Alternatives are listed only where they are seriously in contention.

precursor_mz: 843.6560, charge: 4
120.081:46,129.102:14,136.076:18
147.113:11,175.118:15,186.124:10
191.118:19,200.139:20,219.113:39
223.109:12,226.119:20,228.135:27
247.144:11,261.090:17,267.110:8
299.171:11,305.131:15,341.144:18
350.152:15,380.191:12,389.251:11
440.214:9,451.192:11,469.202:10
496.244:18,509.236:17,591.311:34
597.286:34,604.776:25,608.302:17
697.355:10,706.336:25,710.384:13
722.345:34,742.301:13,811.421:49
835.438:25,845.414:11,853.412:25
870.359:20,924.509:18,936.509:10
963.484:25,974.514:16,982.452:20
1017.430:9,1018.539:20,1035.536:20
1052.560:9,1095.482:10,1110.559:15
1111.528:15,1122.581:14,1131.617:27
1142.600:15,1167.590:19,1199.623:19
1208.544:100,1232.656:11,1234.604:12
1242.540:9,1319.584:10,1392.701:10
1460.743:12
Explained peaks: {"147.113": "y1", "496.244": "y4", "597.286": "y5", "710.384": "y6", "811.421": "y7", "924.509": "y8", "1052.560": "y9", "1167.590": "y10", "1392.701": "y12", "380.191": "b3", "509.236": "b4", "608.302": "b5", "722.345": "b6", "835.438": "b7", "963.484": "b8", "1110.559": "b9", "129.102": "y1-H2O", "1035.536": "y9-NH3", "341.144": "int PQD", "469.202": "int QPQD", "120.081": "immonium F", "136.076": "immonium Y"}
Candidate peptides:
1. LEHEVNIQFPDKDDGNQPQDQITITGYEK (99%)
Bond coverage: 16 of 28
Protein: Vigilin (Hdlbp, Q8VDJ3)
Organism: Mus musculus
Stretches of unproven order: L1-H3, P10-Q17, P18-Q19, G26-E28

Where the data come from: This one is from Mus musculus. The sample: material: prostate; treatment: untreated; time: 8 weeks. The peptides come from proteins digested with trypsin. Note that the data were acquired on Q Exactive with HCD fragmentation.